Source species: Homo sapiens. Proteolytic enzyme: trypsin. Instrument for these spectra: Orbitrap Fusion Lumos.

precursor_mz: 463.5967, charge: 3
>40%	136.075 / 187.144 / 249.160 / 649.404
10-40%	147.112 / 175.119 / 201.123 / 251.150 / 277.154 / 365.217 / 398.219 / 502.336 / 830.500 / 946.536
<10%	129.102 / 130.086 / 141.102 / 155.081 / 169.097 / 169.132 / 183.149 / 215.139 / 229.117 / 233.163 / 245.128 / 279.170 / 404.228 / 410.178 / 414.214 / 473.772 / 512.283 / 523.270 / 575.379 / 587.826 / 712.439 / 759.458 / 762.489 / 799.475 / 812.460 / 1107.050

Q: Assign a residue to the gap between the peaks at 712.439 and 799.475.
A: The gap equals 87.036 and corresponds to serine (S), which has a residue mass of 87.032.

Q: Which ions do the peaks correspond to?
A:
- y1 +K, 147.112
- y5, 575.379
- y6 +H, 712.439
- y7 +S, 799.475
- y8 +F, 946.536
- y8++, 473.772
- y10++ +DI, 587.826
- b2 +TL, 215.139
- y1-H2O, 129.102
- y1-NH3, 130.086
- a2, 187.144

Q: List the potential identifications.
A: {"TLDIFSHITTLK": "confident"}

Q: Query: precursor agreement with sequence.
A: theoretical_mz=463.5976; error=-2.0 ppm.

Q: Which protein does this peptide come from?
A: PH domain leucine-rich repeat-containing protein phosphatase 2 (PHLPP2, Q6ZVD8), residues 755 to 766.

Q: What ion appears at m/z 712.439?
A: Peak m/z 712.439 -> y6: the last 6 residues (HITTLK), charge 1+.